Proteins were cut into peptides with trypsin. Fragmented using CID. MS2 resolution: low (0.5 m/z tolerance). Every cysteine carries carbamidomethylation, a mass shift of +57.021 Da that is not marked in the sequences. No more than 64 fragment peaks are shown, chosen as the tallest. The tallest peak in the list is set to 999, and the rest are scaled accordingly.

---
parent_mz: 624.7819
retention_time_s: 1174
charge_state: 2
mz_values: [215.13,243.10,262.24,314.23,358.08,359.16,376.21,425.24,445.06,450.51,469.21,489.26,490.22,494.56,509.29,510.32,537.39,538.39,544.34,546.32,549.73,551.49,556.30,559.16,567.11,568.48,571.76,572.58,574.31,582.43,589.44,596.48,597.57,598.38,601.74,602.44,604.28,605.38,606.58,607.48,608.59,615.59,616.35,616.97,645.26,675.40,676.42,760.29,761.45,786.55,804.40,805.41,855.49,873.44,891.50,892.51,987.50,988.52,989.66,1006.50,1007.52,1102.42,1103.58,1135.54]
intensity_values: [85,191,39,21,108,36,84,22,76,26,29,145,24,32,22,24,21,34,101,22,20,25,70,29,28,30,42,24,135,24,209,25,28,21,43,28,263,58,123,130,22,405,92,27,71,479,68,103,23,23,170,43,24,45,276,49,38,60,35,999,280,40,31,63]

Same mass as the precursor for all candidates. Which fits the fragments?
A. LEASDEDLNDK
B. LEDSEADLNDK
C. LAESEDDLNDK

Option B, LEDSEADLNDK.

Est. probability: 0.99
Matched peaks:
a2 215.13
b2 243.10
y2 262.24
b3 358.08
y3 376.21
b4 445.06
y4 489.26
y4+i 490.22
b5-H2O 556.30
b5 574.31
y5 604.28
y5+i 605.38
precursor-H2O^2 615.59
b6 645.26
y6 675.40
y6+i 676.42
b7 760.29
b7+i 761.45
y7 804.40
y7+i 805.41
b8-H2O 855.49
y8 891.50
y8+i 892.51
b9 987.50
y9-H2O 988.52
y9-H2O+i 989.66
y9 1006.50
y9+i 1007.52
b10 1102.42
b10+i 1103.58
y10 1135.54